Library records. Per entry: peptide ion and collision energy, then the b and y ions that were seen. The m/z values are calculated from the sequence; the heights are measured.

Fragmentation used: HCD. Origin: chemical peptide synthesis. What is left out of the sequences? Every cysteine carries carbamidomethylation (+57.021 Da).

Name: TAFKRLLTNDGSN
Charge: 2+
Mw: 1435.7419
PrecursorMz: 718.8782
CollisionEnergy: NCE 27
mz: [133.0608,173.0921,220.0928,277.1143,320.1605,392.1412,448.2554,466.2898,506.1841,523.3113,559.3016,580.8248,604.3566,607.2318,609.3355,632.8359,652.8515,668.3544,717.4406,720.3159,830.5247,833.4000,931.5724,989.5010,1045.6152,1117.5961,1160.6422,1217.6637,1264.6644,1304.6957]
intensity: [26.0,16.0,15.0,10.0,5.0,11.0,2.0,2.0,12.0,12.0,6.0,100.0,12.0,25.0,17.0,31.0,70.0,7.0,14.0,5.0,41.0,3.0,10.0,11.0,11.0,6.0,13.0,10.0,6.0,7.0]
ion: ["y1","b2","y2","y3","b3","y4","b4","b8++","y5","b9++","y10++","b10++","b5","y6","b11++","y11++","b12++","y12++","b6","y7","b7","y8","b8","y9","b9","y10","b10","b11","y11","b12"]

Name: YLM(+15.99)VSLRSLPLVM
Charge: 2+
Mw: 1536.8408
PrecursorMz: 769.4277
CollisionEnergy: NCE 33
mz: [150.0583,249.1267,277.1547,362.2108,424.1901,440.2415,459.2636,483.7575,523.2585,540.2995,588.8259,645.3679,815.4808,879.4757,928.5648,966.5077,1015.5969,1079.5918,1114.6653,1261.7007,1289.7286,1388.7970]
intensity: [33.0,91.0,23.0,2.0,38.0,2.0,38.0,22.0,7.0,17.0,41.0,5.0,11.0,6.0,9.0,19.0,58.0,100.0,33.0,31.0,56.0,9.0]
ion: ["y1","y2","b2","y3","b3","b7++","y4","b8++","b4","b9++","b10++","b11++","y7","b7","y8","b8","y9","b9","y10","y11","b11","b12"]

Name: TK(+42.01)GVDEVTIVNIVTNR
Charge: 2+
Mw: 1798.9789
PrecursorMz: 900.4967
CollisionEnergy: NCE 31
mz: [175.1190,272.1605,289.1619,329.1819,390.2096,428.2504,489.2780,543.2773,602.3621,672.3199,716.4050,771.3883,815.4734,928.5574,1029.6051,1128.6736,1257.7162,1372.7430,1471.8115,1511.8315,1528.8330]
intensity: [7.0,52.0,3.0,44.0,18.0,17.0,18.0,11.0,8.0,5.0,31.0,5.0,49.0,27.0,100.0,40.0,30.0,63.0,11.0,2.0,76.0]
ion: ["y1","b2","y2","b3","y3","b4","y4","b5","y5","b6","y6","b7","y7","y8","y9","y10","y11","y12","y13","b14","y14"]

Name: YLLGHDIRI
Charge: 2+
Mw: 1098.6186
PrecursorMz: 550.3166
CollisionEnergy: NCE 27
mz: [132.1019,277.1547,288.2030,327.1901,355.7008,401.2871,412.2429,468.7849,484.7693,516.3140,653.3729,699.3461,710.3944,823.4785]
intensity: [20.0,65.0,12.0,14.0,20.0,38.0,66.0,27.0,14.0,24.0,18.0,17.0,73.0,100.0]
ion: ["y1","b2","y2","y5++","y6++","y3","y7++","y8++","b8++","y4","y5","b6","y6","y7"]

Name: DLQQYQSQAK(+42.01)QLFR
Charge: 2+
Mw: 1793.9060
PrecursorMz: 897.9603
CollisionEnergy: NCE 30
mz: [175.1190,229.1183,322.1874,357.1768,435.2714,485.2354,563.3300,648.2988,719.8755,733.4355,776.3574,804.4727,863.3893,932.5312,991.4479,1019.5632,1062.4851,1147.6218,1232.5906,1310.6852,1438.7438]
intensity: [23.0,25.0,39.0,35.0,36.0,30.0,37.0,23.0,3.0,36.0,6.0,41.0,5.0,27.0,1.0,100.0,6.0,88.0,1.0,80.0,30.0]
ion: ["y1","b2","y2","b3","y3","b4","y4","b5","y11++","y5","b6","y6","b7","y7","b8","y8","b9","y9","b10","y10","y11"]

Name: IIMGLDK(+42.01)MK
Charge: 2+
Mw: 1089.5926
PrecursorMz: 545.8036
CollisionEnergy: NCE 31
mz: [147.1128,227.1754,415.2374,432.7195,448.2588,563.2858,676.3698,733.3913,864.4318,977.5158]
intensity: [4.0,28.0,1.0,4.0,7.0,8.0,6.0,41.0,100.0,12.0]
ion: ["y1","b2","b4","y7++","y3","y4","y5","y6","y7","y8"]

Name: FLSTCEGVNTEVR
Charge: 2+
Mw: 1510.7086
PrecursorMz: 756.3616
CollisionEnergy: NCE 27
mz: [175.1190,261.1598,274.1874,348.1918,403.2299,449.2395,504.2776,532.2455,582.7693,609.2701,618.3206,626.2853,682.8274,717.3890,774.4105,795.3342,894.4026,903.4531,1063.4836,1164.5314,1251.5634,1364.6475]
intensity: [9.0,51.3,12.8,16.7,9.0,2.6,10.3,21.8,9.0,3.8,42.3,16.7,7.7,12.8,66.7,1.3,2.6,47.4,50.0,34.6,100.0,1.3]
ion: ["y1","b2","y2","b3","y3","b4","y4","y9++","y10++","b5","y5","y11++","y12++","y6","y7","b7","b8","y8","y9","y10","y11","y12"]

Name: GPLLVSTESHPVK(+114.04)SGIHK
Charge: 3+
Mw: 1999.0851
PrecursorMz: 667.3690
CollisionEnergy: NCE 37
mz: [147.1128,155.0815,268.1656,284.1717,381.2496,454.2773,480.3181,490.2878,541.3093,558.8173,602.3333,666.8546,668.3978,717.3784,760.8944,783.4471,810.4286,866.9706,882.5156,923.5127,979.5684,1116.6272,1203.6593,1520.7816]
intensity: [9.0,100.0,75.0,31.0,11.0,8.0,3.0,8.0,15.0,8.0,6.0,2.0,6.0,5.0,21.0,13.0,14.0,8.0,6.0,4.0,94.0,7.0,6.0,2.0]
ion: ["y1","b2","b3","y2","b4","y4","b5","y8++","y5","y9++","y10++","y11++","b7","y12++","y13++","y6","y14++","y15++","y7","y16++","y8","y9","y10","y13"]